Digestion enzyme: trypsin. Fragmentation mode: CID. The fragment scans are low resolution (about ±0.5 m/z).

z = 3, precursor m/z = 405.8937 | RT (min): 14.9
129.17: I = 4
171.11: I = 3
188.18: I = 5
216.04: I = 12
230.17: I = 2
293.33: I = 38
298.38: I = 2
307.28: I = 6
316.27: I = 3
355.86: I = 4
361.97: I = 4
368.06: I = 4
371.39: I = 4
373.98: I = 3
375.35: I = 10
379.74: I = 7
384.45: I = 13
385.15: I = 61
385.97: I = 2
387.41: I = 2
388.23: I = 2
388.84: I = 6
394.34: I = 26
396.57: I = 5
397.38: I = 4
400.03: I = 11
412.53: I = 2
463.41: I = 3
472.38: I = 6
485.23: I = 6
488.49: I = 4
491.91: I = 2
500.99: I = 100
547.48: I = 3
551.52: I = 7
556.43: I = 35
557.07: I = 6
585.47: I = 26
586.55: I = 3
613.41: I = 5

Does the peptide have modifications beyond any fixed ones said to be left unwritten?
No reportable modification.

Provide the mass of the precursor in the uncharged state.
1214.659 Da, i.e. (m/z − 1.00728) × 3.

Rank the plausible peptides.
NTGETKPISLR
Reliability: very high, 99%

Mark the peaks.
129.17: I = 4 [?]
171.11: I = 3 [?]
188.18: I = 5 [?]
216.04: I = 12 [b2]
230.17: I = 2 [?]
293.33: I = 38 [y5++]
298.38: I = 2 [?]
307.28: I = 6 [?]
316.27: I = 3 [b6++]
355.86: I = 4 [?]
361.97: I = 4 [?]
368.06: I = 4 [?]
371.39: I = 4 [?]
373.98: I = 3 [?]
375.35: I = 10 [y3]
379.74: I = 7 [?]
384.45: I = 13 [?]
385.15: I = 61 [b4-NH3]
385.97: I = 2 [b4-NH3 isotope]
387.41: I = 2 [?]
388.23: I = 2 [?]
388.84: I = 6 [?]
394.34: I = 26 [?]
396.57: I = 5 [?]
397.38: I = 4 [?]
400.03: I = 11 [precursor-H2O+++]
412.53: I = 2 [?]
463.41: I = 3 [?]
472.38: I = 6 [y8++]
485.23: I = 6 [?]
488.49: I = 4 [y4]
491.91: I = 2 [?]
500.99: I = 100 [y9++]
547.48: I = 3 [?]
551.52: I = 7 [y10++]
556.43: I = 35 [?]
557.07: I = 6 [?]
585.47: I = 26 [y5]
586.55: I = 3 [y5 isotope]
613.41: I = 5 [?]

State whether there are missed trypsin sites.
None were missed.

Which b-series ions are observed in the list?
b2 and b6.

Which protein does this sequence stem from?
Sushi, von Willebrand factor type A, EGF and pentraxin domain-containing protein 1 (A0A8W8JQB4), residues 478 to 488 (shared; other genes: 1).

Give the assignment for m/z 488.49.
m/z 488.49 is identified as y4, representing the last 4 residues (ISLR), charge 1+.